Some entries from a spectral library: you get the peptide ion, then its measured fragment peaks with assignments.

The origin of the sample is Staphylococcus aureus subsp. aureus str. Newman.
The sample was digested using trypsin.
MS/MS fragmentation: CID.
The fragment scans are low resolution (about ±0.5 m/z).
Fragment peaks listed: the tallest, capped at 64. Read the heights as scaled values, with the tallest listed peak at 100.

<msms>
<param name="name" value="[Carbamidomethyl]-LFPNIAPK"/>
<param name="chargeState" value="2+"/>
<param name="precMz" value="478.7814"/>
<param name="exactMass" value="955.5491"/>
<m_z>143.18 244.26 245.24 290.19 315.31 318.15 447.59 456.34 460.33 461.28 469.59 561.89 639.43 699.60 713.44 786.55</m_z>
<RelativeIntensity>3 1 2 42 1 19 1 5 2 2 3 2 100 3 1 2</RelativeIntensity>
<label>"a1" "y2" "" "a2" "y3" "b2" "" "" "" "" "" "" "y6" "" "b6" "y7"</label>
</msms>
P(correct): 0.85

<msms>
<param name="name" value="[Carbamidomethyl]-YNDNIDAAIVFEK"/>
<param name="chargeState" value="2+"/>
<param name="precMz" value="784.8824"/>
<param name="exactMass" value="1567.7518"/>
<m_z>335.18 397.17 423.17 450.18 462.38 466.35 522.26 529.80 564.24 635.44 659.24 660.30 677.36 686.58 690.85 700.72 706.51 712.18 712.91 717.90 718.58 726.75 727.67 736.34 739.31 747.13 753.66 757.66 758.61 759.94 762.28 763.26 766.42 767.66 770.66 772.77 775.41 776.01 777.63 846.47 863.46 892.58 917.44 934.51 944.41 945.61 953.94 954.81 1005.61 1047.53 1058.71 1059.79 1067.82 1079.66 1080.64 1083.51 1084.59 1085.61 1106.60 1119.69 1146.56 1234.68 1348.71 1359.68</m_z>
<RelativeIntensity>4 10 12 4 3 3 19 3 4 8 3 6 20 3 3 4 8 100 5 4 3 7 3 3 4 4 6 4 4 4 5 4 6 15 6 9 4 5 6 3 3 35 6 9 4 4 3 3 11 12 19 8 15 3 3 6 15 5 4 10 6 21 5 6</RelativeIntensity>
<label>"b2" "" "y3" "b3" "" "" "y4" "" "b4" "y5" "b5-H2O" "b5-NH3" "b5" "" "" "" "y6" "" "" "" "" "" "" "" "" "" "" "" "" "" "" "" "" "" "" "" "b6-NH3" "precursor-H2O 2+" "y7" "b7-NH3" "b7" "y8" "b8-NH3" "b8" "" "" "" "" "y9" "b9" "" "" "" "" "" "" "" "" "" "y10" "b10" "y11" "y12" ""</label>
</msms>
P(correct): 0.85